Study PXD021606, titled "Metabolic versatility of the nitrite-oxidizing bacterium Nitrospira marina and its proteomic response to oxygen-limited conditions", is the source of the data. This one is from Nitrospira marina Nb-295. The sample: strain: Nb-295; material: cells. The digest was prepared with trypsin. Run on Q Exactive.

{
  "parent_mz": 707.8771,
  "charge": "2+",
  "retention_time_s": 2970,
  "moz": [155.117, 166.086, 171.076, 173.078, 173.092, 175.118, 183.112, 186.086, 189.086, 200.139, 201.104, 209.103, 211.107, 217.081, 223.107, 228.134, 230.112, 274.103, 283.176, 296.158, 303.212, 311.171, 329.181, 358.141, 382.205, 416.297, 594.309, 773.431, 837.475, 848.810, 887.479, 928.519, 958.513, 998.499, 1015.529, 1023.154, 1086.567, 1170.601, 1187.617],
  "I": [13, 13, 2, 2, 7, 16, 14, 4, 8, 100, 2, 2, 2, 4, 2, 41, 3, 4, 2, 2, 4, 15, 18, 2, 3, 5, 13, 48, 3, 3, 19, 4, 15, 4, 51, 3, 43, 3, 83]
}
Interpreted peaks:
| m/z | ion |
|---|---|
| 175.118 | y1 |
| 303.212 | y2 |
| 416.297 | y3 |
| 773.431 | y6 |
| 887.479 | y7 |
| 958.513 | y8 |
| 1015.529 | y9 |
| 1086.567 | y10 |
| 1187.617 | y11 |
| 594.309 | y11²⁺ |
| 228.134 | b2 |
| 329.181 | b3 |
| 998.499 | y9-NH3 |
| 211.107 | b2-NH3 |
| 311.171 | b3-H2O |
| 382.205 | b4-H2O |
| 200.139 | a2 |
| 173.092 | int(TA) |
| 186.086 | int(AN) |
| 230.112 | int(TAG) |
| 358.141 | int(PME) |
Assignment: NITAGANPMEIKR
Confidence: very high, 99%
Explained intensity: 85%